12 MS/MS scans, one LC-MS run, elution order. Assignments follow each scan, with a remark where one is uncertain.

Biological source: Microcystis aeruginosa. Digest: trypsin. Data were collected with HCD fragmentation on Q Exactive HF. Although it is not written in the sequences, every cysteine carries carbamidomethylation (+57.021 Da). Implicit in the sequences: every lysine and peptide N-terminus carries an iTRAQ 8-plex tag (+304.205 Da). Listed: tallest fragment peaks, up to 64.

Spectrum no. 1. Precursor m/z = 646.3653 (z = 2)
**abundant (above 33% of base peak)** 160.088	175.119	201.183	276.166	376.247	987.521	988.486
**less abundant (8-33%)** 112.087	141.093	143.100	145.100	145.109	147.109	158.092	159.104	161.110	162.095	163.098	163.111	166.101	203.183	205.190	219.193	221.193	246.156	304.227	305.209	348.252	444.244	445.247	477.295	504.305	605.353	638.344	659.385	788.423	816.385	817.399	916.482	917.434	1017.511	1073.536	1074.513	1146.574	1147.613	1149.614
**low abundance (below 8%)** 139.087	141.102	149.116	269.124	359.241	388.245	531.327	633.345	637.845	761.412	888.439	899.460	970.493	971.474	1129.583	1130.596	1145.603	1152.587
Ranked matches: {"AQEQATALR": "99%"}
Calculated monoisotopic mass: 1290.7199 Da
Bond coverage: 6 of 8
Residues whose order the peaks leave open: A5-T6, A7-L8
Peaks accounted for: 112.087 imm(R-NH3), 158.092 y1-NH3, 175.119 y1, 305.209 intact tag, 348.252 a1, 359.241 y3, 376.247 b1, 504.305 b2, 531.327 y5, 605.353 a3, 633.345 b3, 637.845 precursor-NH3 2+, 638.344 precursor-NH3 2+ isotope, 659.385 y6, 761.412 b4, 788.423 y7, 899.460 y8-NH3, 916.482 y8, 987.521 b7-NH3

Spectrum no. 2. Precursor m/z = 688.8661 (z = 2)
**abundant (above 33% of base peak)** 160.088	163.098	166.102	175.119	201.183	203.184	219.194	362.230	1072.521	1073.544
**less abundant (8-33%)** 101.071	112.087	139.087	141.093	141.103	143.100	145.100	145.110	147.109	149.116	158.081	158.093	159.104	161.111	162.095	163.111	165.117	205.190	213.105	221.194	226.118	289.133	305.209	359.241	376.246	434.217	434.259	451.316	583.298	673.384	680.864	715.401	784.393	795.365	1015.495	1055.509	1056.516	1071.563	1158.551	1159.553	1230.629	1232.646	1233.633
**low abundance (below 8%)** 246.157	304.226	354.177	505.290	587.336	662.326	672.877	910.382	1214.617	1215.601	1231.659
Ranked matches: {"GPQQVEQMR": "99%"}
Calculated monoisotopic mass: 1375.7185 Da
Bond coverage: 6 of 8
Residues whose order the peaks leave open: P2-Q3, V5-E6
Peaks accounted for: 101.071 imm(Q), 112.087 imm(R-NH3), 158.093 y1-NH3, 175.119 y1, 289.133 y2-NH3, 305.209 intact tag, 362.230 b1, 434.217 y3, 587.336 b3, 662.326 y5, 715.401 b4, 1015.495 y8, 1071.563 b7

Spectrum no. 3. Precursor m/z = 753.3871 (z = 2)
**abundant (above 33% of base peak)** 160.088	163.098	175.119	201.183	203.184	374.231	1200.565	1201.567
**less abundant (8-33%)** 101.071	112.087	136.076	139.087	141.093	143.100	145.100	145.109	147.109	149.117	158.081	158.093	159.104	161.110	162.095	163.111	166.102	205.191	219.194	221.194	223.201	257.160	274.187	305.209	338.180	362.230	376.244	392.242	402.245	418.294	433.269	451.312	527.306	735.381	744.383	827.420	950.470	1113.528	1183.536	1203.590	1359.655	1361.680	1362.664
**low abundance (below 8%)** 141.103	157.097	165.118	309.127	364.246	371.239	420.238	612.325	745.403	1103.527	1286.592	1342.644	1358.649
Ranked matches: {"SYGGTGFEEVR": "90%"}
Calculated monoisotopic mass: 1504.7465 Da
Bond coverage: 6 of 10
Residues whose order the peaks leave open: Y2-G3, G4-G6, F7-E8
Peaks accounted for: 112.087 imm(R-NH3), 136.076 imm(Y), 158.093 y1-NH3, 175.119 y1, 257.160 y2-NH3, 274.187 y2, 364.246 a1, 392.242 b1, 527.306 a2, 612.325 b3, 744.383 precursor-H2O 2+, 827.420 b6, 1103.527 b8

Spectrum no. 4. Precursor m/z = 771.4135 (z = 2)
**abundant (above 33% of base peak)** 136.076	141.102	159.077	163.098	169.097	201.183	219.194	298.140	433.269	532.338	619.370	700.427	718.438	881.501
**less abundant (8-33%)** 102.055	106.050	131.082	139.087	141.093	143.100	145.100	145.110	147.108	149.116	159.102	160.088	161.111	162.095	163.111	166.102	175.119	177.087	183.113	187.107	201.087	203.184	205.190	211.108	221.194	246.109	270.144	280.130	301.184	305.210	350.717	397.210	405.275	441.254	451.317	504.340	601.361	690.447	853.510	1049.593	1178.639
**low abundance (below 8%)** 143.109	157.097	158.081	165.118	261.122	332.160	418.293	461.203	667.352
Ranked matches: {"QVSVYPAEVSAS picked at isotope +1": "99%"}
Calculated monoisotopic mass: 1539.8087 Da
Bond coverage: 9 of 11
Residues whose order the peaks leave open: P6-A7, V9-S10
Peaks accounted for: 102.055 imm(E), 106.050 y1, 136.076 imm(Y), 159.077 y2-H2O, 177.087 y2, 246.109 y3-H2O, 280.130 internal-PAE-H2O, 298.140 internal-PAE, 305.210 intact tag, 332.160 internal-YPA, 397.210 internal-PAEV, 405.275 a1, 433.269 b1, 461.203 internal-YPAE, 504.340 a2, 532.338 b2, 601.361 b3-H2O, 619.370 b3, 690.447 a4, 700.427 b4-H2O, 718.438 b4, 853.510 a5, 881.501 b5, 1049.593 b7, 1178.639 b8

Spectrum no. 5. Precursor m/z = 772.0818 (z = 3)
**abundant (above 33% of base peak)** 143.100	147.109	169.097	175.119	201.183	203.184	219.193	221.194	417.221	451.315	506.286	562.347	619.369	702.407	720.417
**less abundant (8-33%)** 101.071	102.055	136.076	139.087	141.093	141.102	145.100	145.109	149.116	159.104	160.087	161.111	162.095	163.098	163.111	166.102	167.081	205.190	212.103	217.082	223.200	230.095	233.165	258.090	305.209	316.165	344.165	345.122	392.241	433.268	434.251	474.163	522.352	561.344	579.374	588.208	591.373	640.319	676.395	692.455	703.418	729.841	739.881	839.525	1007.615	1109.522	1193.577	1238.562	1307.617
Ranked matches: {"SNLTPCSENPAFLQK": "99%"}
Calculated monoisotopic mass: 2313.2248 Da
Bond coverage: 10 of 14
Residues whose order the peaks leave open: P5-E8, P10-A11
Peaks accounted for: 101.071 imm(Q), 102.055 imm(E), 305.209 intact tag, 316.165 internal-PAF, 345.122 internal-PCS, 392.241 b1, 451.315 y1, 474.163 internal-PCSE, 506.286 b2, 562.347 y2-NH3, 579.374 y2, 588.208 internal-PCSEN, 591.373 a3, 619.369 b3, 692.455 y3, 702.407 b4-H2O, 720.417 b4, 839.525 y4, 1007.615 y6, 1193.577 b8, 1307.617 b9

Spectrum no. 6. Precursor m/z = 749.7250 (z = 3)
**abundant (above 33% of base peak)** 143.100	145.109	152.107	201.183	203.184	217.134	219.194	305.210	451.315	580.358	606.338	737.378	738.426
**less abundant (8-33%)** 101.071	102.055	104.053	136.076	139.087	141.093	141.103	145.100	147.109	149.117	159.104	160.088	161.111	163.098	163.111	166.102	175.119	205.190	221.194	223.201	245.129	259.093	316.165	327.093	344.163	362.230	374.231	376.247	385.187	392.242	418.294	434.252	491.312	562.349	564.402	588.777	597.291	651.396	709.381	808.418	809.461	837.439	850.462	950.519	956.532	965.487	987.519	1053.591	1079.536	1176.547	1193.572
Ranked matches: {"SIN(+0.98)MVDNNPFASAEK picked at isotope +1": "90%"}
Calculated monoisotopic mass: 2245.1510 Da
Bond coverage: 11 of 14
Residues whose order the peaks leave open: I2-V5
Peaks accounted for: 102.055 imm(E), 104.053 imm(M), 305.210 intact tag, 316.165 internal-PFA, 392.242 b1, 451.315 y1, 562.349 y2-H2O, 580.358 y2, 651.396 y3, 738.426 y4, 809.461 y5, 850.462 b5, 956.532 y6, 965.487 b6, 1053.591 y7, 1079.536 b7, 1176.547 b8-NH3, 1193.572 b8

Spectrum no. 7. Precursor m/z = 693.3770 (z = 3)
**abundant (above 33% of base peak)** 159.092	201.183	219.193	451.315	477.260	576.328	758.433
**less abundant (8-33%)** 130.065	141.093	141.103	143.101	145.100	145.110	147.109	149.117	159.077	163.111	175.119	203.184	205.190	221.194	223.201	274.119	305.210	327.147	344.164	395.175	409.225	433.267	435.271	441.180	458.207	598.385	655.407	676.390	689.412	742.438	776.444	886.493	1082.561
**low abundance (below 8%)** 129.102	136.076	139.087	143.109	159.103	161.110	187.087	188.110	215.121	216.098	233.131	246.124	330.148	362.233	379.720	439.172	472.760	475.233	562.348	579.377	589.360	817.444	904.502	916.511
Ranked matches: {"GDVISWASAGSSGFK picked at isotope +1": "99%"}
Calculated monoisotopic mass: 2076.1101 Da
Bond coverage: 10 of 14
Residues whose order the peaks leave open: W6-A9, G10-S11
Peaks accounted for: 159.092 imm(W), 216.098 internal-SAG, 305.210 intact tag, 362.233 b1, 451.315 y1, 477.260 b2, 576.328 b3, 598.385 y2, 655.407 y3, 689.412 b4, 742.438 y4, 758.433 b5-H2O, 776.444 b5, 886.493 y6

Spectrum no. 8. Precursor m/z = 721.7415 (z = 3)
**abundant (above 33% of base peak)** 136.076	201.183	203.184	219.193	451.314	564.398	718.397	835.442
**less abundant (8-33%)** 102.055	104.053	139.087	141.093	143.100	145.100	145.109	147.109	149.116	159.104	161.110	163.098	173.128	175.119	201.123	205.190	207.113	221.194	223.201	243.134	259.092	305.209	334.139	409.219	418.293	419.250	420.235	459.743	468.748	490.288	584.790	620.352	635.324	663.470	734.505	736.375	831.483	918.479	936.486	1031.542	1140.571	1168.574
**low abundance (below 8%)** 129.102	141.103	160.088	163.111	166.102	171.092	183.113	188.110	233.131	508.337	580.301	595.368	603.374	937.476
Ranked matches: {"SNETVTYSLEAVLK picked at isotope +1": "99%"}
Calculated monoisotopic mass: 2161.2092 Da
Bond coverage: 8 of 13
Residues whose order the peaks leave open: S1-E3, Y7-E10
Peaks accounted for: 102.055 imm(E), 136.076 imm(Y), 305.209 intact tag, 451.314 y1, 564.398 y2, 635.324 b3, 663.470 y3, 734.505 y4, 736.375 b4, 835.442 b5, 918.479 b6-H2O, 936.486 b6, 1168.574 b8-H2O

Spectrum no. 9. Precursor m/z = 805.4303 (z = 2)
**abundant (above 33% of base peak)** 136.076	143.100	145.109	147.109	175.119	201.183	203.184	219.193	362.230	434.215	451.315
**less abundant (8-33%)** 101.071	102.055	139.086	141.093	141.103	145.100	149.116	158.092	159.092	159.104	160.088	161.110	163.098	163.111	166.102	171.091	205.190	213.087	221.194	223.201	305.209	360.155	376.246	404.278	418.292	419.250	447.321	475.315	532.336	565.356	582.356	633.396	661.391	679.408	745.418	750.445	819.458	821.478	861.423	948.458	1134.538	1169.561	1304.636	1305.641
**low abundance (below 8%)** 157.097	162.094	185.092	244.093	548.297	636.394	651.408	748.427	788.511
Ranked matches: {"GLWSALQDQMR picked at isotope +1": "99%"}
Calculated monoisotopic mass: 1607.8397 Da
Bond coverage: 7 of 10
Residues whose order the peaks leave open: L6-D8, Q9-M10
Peaks accounted for: 101.071 imm(Q), 158.092 y1-NH3, 159.092 imm(W), 175.119 y1, 305.209 intact tag, 362.230 b1, 434.215 y3, 447.321 a2, 475.315 b2, 633.396 a3, 661.391 b3, 748.427 b4, 819.458 b5, 861.423 y7, 948.458 y8, 1134.538 y9

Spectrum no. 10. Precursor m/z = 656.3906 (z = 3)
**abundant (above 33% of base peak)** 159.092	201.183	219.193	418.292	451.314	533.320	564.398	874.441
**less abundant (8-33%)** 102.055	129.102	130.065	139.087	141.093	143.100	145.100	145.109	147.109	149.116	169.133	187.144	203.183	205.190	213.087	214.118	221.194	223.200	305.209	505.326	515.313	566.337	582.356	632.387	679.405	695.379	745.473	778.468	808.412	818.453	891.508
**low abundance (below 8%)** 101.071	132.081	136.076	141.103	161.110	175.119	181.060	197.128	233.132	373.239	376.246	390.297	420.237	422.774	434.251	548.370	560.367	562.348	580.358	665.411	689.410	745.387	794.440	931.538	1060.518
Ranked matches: {"LDVLVNAAGAGVMK picked at isotope +1": "80%"}
Peaks accounted for: 305.209 intact tag, 390.297 a1, 418.292 b1, 451.314 y1, 505.326 a2, 515.313 b2-H2O, 533.320 b2, 582.356 y2, 632.387 b3, 745.473 b4

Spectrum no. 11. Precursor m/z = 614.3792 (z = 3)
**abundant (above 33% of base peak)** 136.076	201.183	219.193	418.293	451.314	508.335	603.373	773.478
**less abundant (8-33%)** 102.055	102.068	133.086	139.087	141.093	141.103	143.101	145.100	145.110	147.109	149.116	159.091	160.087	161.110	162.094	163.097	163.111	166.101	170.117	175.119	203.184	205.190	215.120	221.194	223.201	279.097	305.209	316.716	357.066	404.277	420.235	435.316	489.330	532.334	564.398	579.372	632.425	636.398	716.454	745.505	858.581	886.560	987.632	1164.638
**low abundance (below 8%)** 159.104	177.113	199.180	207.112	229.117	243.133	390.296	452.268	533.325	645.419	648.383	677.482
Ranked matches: {"LANLGIYDLIK": "99%"}
Calculated monoisotopic mass: 1840.1283 Da
Bond coverage: 9 of 10
Residues whose order the peaks leave open: Y7-D8
Peaks accounted for: 136.076 imm(Y), 305.209 intact tag, 390.296 a1, 418.293 b1, 451.314 y1, 489.330 b2, 564.398 y2, 603.373 b3, 677.482 y3, 716.454 b4, 773.478 b5, 886.560 b6, 1164.638 b8

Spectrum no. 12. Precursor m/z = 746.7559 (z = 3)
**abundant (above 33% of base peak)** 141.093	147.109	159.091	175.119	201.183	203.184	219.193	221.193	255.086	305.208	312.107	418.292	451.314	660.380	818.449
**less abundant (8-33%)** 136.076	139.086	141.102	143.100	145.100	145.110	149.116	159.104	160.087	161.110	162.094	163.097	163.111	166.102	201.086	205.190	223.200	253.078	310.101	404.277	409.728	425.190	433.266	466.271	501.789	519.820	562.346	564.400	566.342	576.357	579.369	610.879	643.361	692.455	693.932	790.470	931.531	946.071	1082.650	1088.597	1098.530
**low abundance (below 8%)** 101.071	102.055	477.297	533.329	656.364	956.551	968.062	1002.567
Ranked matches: {"EALEAIAEALTANADK": "65%"}
Peaks accounted for: 102.055 imm(E), 305.208 intact tag, 451.314 y1, 477.297 a2, 566.342 y2, 818.449 b5, 931.531 b6, 1002.567 b7